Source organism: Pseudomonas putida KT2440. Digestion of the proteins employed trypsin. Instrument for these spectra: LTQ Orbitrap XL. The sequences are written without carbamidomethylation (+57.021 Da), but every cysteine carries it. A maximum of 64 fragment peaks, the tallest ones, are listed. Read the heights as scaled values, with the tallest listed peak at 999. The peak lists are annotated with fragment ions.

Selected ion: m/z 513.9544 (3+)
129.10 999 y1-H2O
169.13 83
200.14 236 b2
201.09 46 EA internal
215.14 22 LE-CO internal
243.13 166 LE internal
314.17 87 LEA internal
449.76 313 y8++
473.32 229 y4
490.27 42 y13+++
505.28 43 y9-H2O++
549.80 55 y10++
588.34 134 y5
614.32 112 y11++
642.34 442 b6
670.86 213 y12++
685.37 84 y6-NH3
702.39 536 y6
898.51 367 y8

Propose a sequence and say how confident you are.
#1 AKLEAEPVNDGLRK: 0.99